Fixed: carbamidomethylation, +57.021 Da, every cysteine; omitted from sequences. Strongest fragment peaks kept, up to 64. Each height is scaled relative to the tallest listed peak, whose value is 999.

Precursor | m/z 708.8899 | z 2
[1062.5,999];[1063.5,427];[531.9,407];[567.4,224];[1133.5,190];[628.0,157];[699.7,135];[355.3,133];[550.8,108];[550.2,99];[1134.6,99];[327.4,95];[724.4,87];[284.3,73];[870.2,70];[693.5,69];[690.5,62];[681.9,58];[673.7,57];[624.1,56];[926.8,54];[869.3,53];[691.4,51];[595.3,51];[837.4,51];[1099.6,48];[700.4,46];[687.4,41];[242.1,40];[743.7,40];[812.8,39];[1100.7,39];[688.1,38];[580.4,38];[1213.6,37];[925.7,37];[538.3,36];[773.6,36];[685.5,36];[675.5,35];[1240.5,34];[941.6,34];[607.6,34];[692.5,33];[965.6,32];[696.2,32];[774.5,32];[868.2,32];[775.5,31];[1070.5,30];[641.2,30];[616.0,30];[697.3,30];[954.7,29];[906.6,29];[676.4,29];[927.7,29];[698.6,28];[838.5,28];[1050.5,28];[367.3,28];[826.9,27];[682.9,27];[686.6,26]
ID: LGIAPQIEDLYGK
Match confidence: high, 99%
Explained intensity: 63% | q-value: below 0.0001 | Measured neutral mass: 1415.765 Da | Residues the ladder does not order: L1-I3, D9-L10, G12-K13
Matched peaks:
367.3	y3
595.3	y5
724.4	y6
837.4	y7
965.6	y8
1062.5	y9
531.9	y9++
1133.5	y10
567.4	y10++
284.3	b3
355.3	b4
580.4	b6
693.5	b7
1050.5	b10
1213.6	b11
675.5	b7-H2O
327.4	a4
699.7	p-H2O++
838.5	y7 13C
1063.5	y9 13C
1134.6	y10 13C

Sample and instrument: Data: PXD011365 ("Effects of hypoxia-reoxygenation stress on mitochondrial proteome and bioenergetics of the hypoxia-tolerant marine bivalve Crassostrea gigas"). The sample was taken from Magallana gigas. The sample: material: gill mitochondria; extract: phosphoprotein-enriched mitochondrial proteins. Enzyme used for proteolysis: trypsin. The method of fragmentation was CID. Fragment masses are of low resolution, good to about 0.5 m/z.